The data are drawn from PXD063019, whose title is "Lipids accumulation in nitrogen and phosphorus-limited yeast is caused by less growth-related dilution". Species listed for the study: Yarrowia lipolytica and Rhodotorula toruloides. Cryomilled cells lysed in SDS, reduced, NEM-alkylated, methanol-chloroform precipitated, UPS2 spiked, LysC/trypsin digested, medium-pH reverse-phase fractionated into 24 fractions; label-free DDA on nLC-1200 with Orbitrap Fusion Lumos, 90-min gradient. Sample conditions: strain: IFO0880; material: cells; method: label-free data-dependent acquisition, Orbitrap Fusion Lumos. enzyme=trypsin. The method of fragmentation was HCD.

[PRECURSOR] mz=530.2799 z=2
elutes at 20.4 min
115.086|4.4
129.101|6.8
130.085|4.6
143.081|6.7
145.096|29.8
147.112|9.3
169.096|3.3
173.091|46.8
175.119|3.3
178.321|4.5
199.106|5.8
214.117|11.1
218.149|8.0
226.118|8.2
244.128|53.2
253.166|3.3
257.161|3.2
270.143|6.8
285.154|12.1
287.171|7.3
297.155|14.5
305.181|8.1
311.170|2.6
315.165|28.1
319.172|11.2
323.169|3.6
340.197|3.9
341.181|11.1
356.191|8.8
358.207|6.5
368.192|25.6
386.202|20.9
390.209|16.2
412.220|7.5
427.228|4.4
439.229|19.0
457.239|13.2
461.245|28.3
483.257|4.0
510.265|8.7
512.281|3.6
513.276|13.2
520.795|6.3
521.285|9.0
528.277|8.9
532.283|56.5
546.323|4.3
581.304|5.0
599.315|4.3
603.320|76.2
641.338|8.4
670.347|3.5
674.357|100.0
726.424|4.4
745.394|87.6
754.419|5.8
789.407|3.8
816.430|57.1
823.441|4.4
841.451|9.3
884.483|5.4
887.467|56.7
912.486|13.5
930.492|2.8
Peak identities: int. AA-CO 115.086, int. AA 143.081, a(2) 145.096, b(2) 173.091, y(1) 175.119, int. AAA 214.117, b(3)-H2O 226.118, b(3) 244.128, int. AAAA 285.154, a(4) 287.171, b(4)-H2O 297.155, b(4) 315.165, y(3) 319.172, a(5) 358.207, b(5)-H2O 368.192, b(5) 386.202, y(4) 390.209, b(6)-H2O 439.229, b(6) 457.239, y(5) 461.245, b(7)-H2O 510.265, b(7) 528.277, y(6) 532.283, b(8)-H2O 581.304, b(8) 599.315, y(7) 603.320, b(9) 670.347, y(8) 674.357, y(9) 745.394, y(10) 816.430, y(11) 887.467
Peptide: TAAAAAAAAAGSR (high)
Mods: none | Theoretical neutral mass: 1058.5469 Da | Precursor mass error: -1.5 ppm | Share of listed intensity explained: 80% | From protein: BY PROTMAP: gi|472586719|gb|EMS24238.1| regulatory subunit for Cdc7p protein kinase [Rhodosporidium toruloides NP11] gi|647398132|emb|CDR41759.1| RHTO0S06e05710g1_1 [Rhodosporidium toruloides] (FGENESH: predicted gene_3.411, A0A0K3C8N5) | Protein positions: 77-89 | Species: Rhodotorula toruloides | Measured neutral mass: 1058.545 Da | Stretches of unproven order: T1-A2, G11-S12